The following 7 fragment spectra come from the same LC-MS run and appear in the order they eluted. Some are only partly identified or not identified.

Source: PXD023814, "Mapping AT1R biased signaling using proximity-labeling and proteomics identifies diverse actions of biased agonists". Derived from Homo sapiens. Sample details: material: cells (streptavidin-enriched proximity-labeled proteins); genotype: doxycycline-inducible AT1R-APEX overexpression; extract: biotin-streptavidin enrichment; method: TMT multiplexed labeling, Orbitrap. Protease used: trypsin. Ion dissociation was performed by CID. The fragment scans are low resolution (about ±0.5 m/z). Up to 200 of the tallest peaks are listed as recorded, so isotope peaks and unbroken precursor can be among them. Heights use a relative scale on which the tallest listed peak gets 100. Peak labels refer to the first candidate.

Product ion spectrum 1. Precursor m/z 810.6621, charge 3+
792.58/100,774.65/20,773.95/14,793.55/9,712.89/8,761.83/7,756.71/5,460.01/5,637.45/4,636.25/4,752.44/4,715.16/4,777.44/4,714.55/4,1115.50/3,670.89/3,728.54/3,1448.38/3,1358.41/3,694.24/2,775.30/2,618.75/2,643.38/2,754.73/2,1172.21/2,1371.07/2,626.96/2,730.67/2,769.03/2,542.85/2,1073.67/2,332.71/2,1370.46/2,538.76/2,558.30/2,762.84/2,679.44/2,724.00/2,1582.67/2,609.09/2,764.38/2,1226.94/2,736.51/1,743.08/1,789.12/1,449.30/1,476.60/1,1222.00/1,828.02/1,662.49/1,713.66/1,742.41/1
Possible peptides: unassigned

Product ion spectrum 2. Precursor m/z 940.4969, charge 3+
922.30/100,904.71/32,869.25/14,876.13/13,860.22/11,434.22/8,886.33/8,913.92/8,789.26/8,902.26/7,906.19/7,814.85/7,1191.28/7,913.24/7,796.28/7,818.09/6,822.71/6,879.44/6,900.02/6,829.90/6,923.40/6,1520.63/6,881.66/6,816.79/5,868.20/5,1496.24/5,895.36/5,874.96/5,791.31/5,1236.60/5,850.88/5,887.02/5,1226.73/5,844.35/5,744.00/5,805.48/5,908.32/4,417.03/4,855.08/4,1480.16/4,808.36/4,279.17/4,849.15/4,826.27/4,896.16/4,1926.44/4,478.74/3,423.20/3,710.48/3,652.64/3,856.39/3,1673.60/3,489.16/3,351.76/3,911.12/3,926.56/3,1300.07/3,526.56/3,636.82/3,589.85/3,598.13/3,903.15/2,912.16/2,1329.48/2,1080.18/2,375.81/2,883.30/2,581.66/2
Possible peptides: none found

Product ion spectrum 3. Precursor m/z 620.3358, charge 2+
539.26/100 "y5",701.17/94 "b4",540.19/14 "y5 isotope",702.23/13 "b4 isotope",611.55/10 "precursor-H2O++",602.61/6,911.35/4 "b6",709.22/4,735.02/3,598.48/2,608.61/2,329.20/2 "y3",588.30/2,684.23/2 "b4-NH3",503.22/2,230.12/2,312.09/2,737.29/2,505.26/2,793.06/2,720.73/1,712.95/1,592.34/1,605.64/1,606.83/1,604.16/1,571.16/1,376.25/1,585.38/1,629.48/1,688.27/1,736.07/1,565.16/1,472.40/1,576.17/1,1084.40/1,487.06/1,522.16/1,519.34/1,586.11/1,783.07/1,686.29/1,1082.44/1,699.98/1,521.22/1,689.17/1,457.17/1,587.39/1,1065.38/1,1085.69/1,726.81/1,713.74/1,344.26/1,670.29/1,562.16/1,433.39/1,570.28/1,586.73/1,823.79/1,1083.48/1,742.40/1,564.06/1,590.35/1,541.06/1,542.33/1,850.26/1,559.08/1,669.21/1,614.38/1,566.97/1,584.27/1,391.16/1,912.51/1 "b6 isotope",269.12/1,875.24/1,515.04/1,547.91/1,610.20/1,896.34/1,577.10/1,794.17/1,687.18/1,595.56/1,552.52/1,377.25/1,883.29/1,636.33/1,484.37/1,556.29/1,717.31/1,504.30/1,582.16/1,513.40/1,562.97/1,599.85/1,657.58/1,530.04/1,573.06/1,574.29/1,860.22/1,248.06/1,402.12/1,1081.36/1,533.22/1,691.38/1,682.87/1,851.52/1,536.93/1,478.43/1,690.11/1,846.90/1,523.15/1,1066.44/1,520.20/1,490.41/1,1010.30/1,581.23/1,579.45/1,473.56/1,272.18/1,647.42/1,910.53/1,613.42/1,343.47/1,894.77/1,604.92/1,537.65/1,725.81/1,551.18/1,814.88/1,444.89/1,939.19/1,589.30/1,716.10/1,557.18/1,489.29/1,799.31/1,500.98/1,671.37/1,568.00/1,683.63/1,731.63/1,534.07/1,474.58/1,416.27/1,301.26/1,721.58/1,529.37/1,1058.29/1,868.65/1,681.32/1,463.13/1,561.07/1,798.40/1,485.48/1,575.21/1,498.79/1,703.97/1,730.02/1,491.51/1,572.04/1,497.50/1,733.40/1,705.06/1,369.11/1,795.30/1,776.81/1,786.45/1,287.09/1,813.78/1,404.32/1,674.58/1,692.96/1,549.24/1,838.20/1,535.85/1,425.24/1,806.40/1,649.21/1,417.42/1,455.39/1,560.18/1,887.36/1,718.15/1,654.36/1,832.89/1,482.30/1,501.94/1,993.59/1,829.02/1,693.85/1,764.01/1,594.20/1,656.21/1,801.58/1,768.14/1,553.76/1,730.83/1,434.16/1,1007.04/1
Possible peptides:
1. [+229.1629]-NQNDPLPGR (outside chance, 30%)

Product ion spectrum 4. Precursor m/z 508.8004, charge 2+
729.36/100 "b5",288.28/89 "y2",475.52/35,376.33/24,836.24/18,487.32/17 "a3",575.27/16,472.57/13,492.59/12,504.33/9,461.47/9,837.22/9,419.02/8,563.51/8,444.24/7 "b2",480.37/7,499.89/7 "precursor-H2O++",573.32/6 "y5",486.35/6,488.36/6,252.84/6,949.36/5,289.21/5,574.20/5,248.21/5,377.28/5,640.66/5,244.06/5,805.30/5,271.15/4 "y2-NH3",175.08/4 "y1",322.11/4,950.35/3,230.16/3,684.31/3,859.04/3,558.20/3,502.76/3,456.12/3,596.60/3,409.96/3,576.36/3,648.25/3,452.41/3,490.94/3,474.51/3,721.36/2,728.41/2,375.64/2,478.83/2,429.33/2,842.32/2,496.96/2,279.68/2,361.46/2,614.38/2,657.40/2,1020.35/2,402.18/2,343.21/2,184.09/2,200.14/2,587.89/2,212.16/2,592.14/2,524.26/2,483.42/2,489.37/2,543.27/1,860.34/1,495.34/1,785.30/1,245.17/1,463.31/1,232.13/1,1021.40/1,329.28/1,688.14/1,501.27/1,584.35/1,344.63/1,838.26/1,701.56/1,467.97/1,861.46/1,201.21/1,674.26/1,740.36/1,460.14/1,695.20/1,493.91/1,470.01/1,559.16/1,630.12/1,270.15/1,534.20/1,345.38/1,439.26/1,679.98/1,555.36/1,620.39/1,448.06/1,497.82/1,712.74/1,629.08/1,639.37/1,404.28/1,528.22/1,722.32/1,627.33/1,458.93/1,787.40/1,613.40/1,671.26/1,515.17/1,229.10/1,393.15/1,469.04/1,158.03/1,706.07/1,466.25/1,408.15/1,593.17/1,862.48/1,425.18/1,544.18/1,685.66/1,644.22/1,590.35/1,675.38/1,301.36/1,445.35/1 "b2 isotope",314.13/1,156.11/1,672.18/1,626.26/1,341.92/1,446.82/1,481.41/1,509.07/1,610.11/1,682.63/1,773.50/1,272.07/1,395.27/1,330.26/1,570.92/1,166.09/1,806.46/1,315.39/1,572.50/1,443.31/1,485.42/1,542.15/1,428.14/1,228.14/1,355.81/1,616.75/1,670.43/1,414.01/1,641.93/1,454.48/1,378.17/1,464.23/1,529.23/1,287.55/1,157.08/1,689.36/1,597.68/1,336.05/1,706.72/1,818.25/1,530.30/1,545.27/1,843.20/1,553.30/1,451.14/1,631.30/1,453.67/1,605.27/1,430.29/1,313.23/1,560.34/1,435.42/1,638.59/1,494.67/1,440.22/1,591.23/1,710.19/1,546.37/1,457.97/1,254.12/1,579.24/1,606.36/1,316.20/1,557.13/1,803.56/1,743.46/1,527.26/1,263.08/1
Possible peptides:
1. [+229.1629]-VDAVDLR (uncertain, 60%)

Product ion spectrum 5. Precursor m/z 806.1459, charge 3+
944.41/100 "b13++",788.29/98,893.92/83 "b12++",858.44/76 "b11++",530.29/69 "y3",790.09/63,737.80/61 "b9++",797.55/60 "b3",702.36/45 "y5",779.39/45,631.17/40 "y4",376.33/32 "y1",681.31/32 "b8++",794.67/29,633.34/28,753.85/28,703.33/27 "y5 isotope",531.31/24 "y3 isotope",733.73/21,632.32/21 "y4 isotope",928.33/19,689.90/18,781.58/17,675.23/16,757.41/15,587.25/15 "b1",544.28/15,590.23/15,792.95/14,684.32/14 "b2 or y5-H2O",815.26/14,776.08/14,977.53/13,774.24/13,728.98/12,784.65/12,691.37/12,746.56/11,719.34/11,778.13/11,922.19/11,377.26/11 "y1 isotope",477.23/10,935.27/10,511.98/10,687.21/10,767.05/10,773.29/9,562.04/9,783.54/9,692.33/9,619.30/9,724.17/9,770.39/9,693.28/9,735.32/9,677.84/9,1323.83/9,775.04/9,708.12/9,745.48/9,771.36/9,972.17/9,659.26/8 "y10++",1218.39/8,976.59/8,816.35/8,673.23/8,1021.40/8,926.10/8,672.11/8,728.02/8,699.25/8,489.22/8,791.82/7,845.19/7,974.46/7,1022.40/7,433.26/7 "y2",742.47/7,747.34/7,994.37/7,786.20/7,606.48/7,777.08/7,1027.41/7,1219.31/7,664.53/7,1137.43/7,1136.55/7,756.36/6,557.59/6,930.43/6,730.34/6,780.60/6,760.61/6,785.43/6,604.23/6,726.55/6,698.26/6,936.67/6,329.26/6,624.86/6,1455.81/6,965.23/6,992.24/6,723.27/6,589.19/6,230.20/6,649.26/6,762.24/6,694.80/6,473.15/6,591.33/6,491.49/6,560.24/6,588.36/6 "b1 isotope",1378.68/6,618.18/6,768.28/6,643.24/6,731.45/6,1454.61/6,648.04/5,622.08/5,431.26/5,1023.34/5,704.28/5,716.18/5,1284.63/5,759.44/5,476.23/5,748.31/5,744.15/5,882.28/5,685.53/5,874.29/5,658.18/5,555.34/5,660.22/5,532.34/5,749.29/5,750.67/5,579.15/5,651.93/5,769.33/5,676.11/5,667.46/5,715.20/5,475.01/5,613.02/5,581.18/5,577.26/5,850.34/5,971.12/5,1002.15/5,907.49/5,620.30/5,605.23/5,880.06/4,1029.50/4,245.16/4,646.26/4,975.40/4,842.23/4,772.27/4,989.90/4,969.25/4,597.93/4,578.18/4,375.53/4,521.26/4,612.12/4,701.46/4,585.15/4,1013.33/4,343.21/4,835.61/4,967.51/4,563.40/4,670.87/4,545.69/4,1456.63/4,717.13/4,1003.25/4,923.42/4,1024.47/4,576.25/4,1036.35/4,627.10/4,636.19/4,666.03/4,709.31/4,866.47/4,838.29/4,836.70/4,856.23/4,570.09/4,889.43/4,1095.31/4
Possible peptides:
1. [+229.1629]-K[+229.1629]PLTSNC[+57.0215]TIQIATPGK[+229.1629] (probable, 90%)
Molecular formula: C98[13C]12H189N24[15N]3O30S
Precursor mass error: +1.3 ppm
Matched intensity: 33%
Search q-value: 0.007

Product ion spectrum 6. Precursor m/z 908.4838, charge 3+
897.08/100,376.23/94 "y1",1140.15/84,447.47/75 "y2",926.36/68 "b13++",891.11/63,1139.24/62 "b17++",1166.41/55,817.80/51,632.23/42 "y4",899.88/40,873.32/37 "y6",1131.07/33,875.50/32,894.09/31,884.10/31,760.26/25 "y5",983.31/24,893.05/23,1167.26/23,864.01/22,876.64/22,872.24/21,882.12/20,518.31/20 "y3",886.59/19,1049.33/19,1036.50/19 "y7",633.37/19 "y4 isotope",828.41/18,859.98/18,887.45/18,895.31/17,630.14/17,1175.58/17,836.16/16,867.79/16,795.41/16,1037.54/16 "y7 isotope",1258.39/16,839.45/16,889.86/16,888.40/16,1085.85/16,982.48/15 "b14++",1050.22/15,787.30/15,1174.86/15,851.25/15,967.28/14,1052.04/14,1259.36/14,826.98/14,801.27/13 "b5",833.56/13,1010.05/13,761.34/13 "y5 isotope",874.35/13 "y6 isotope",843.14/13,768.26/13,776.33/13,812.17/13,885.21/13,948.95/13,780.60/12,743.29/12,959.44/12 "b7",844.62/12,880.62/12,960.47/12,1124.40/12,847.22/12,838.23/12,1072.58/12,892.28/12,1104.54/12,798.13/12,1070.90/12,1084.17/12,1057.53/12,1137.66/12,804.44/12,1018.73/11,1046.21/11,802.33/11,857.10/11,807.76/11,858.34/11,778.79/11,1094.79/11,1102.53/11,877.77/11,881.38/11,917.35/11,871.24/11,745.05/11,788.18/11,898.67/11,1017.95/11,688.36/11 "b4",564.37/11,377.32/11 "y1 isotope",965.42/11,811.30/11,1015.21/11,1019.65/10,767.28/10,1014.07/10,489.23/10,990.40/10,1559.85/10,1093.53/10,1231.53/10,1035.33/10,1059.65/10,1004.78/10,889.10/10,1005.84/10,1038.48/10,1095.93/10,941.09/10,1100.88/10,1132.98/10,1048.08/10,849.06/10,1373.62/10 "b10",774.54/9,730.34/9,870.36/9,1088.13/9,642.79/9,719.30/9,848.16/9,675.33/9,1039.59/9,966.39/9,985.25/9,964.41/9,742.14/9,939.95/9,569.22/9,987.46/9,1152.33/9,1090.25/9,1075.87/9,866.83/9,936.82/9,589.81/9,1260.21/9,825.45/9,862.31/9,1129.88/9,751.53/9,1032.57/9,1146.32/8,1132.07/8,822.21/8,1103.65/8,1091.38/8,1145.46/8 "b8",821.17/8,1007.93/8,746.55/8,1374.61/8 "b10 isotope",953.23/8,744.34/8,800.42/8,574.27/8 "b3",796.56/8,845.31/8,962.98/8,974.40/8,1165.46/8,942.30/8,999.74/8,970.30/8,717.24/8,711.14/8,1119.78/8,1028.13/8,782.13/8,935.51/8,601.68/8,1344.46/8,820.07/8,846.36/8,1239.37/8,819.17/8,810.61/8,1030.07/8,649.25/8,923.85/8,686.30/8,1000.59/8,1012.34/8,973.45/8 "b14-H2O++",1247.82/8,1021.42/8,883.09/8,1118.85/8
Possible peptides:
1. [+229.1629]-VMNNLGTWIDWQYLQNAAK[+229.1629] (secure, 99%)
Molecular formula: C119[13C]8H193N29[15N]2O33S
Precursor mass error: -0.4 ppm
Matched intensity: 20%
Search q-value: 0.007

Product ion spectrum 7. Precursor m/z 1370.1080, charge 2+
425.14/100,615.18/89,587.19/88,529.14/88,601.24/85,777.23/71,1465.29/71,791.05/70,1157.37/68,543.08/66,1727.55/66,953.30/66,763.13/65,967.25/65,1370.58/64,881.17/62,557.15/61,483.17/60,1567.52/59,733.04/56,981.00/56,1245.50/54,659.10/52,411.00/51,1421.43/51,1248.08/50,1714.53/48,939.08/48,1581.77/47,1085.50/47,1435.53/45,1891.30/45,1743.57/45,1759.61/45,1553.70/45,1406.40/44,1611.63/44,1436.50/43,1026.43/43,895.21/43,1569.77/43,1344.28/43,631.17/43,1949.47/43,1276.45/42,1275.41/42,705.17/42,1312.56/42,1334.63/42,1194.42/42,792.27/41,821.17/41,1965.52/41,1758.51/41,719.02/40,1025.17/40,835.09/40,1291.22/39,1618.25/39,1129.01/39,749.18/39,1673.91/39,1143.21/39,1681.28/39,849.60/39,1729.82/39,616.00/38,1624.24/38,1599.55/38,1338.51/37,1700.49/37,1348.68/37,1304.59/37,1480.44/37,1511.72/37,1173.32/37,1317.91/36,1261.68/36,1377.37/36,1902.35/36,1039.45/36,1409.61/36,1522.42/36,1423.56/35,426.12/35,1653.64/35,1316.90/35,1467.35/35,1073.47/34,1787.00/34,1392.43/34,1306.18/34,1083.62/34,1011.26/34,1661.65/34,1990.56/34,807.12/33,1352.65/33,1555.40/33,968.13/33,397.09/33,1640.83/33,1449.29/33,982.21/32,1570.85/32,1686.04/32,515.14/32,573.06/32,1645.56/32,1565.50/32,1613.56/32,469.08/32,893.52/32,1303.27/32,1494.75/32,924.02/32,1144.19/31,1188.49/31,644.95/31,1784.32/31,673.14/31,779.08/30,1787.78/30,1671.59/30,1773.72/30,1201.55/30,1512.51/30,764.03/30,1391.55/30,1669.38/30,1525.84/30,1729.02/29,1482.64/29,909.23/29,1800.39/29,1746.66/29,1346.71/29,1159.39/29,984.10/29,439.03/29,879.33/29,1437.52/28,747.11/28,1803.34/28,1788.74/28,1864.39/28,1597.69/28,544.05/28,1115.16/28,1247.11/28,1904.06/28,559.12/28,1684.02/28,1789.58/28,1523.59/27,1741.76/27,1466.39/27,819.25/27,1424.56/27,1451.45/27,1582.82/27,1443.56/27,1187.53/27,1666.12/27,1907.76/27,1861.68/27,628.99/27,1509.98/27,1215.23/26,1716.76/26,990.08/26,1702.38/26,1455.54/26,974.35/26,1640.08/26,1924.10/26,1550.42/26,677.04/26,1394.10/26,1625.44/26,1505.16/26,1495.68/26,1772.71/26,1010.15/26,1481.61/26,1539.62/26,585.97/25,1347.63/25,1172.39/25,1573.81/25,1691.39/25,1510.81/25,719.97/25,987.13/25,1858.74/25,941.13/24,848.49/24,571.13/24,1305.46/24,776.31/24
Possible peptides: unidentified